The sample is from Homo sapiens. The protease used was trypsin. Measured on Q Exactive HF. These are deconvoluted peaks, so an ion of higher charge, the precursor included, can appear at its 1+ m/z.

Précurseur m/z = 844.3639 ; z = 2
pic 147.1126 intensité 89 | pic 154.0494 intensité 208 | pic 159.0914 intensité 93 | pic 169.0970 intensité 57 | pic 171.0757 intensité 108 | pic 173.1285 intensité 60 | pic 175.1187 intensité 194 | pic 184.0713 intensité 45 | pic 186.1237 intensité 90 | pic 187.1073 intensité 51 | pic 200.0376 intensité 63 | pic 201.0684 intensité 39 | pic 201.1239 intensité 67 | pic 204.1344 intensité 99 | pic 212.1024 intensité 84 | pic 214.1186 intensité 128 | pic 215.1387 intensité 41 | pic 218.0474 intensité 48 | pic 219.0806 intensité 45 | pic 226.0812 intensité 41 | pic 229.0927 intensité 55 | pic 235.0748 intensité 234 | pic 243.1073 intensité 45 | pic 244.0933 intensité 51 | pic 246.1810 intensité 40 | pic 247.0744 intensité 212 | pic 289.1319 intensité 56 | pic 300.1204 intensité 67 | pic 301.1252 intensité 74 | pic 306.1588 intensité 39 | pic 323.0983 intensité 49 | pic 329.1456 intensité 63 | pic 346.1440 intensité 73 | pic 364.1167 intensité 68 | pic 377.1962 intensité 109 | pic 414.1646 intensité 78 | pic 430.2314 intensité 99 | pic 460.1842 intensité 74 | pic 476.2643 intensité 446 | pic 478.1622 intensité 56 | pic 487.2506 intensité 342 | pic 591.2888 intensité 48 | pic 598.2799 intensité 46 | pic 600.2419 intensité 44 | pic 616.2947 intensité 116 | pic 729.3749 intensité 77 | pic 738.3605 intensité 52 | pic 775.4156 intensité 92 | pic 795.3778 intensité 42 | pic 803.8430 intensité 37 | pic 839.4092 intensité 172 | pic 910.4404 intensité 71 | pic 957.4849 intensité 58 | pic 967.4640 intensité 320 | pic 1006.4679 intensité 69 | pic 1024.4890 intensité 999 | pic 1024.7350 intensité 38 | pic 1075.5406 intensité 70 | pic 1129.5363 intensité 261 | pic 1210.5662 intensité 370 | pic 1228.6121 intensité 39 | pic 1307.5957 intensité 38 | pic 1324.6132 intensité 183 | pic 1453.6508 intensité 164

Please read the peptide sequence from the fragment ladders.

The precursor at m/z 844.3639, charge 2+, has a neutral mass of 1686.713 Da.

Reading from the C-terminal end, the y series starts at water plus a proton (19.018):
y1 175.1187: +156.1009 = R
y2 306.1588: +131.0401 = M
y3 377.1962: +71.0374 = A
y4 476.2643: +99.0681 = V
y5 591.2888: +115.0245 = D
y6 738.3605: +147.0717 = F
y7 839.4092: +101.0487 = T
y8 910.4404: +71.0312 = A
y9 967.4640: +57.0236 = G
y10 1024.4890: +57.0250 = G
y11 1210.5662: +186.0772 = W
y12 1324.6132: +114.0470 = N
y13 1453.6508: +129.0376 = E
From the final y ion to the full peptide (MH+): 234.07 = possibly M(+15.99) + S (order not shown)

Starting from a proton (1.007), the b series reads from the N-terminus:
b2 235.0748: +234.0675 = possibly C + M, or M(+15.99) + S (order not shown)
b3 364.1167: +129.0419 = E
b4 478.1622: +114.0455 = N

Result: <gap 234.0675>ENWGGATFDVAMR, incomplete where a mass is shown.

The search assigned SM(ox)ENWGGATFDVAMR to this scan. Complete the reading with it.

234.0675 = SM(ox) (calculated 234.067)
Calculated mass 1686.713 Da; observed 1686.713 Da.

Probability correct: 0.99
Identified fragments: {"y1": 175.1187, "y2": 306.1588, "y3": 377.1962, "y4": 476.2643, "y5": 591.2888, "y6": 738.3605, "y7": 839.4092, "y8": 910.4404, "y9": 967.4640, "y10": 1024.4890, "y11": 1210.5662, "y12": 1324.6132, "y13": 1453.6508, "b2": 235.0748, "b3": 364.1167, "b4": 478.1622, "y2-NH3": 289.1319, "y10-H2O": 1006.4679, "b2-CH4SO": 171.0757, "b3-CH4SO": 300.1204, "b4-CH4SO": 414.1646, "b5-CH4SO": 600.2419, "int(EN-H2O)": 226.0812, "int(EN)": 244.0933, "W immonium": 159.0914}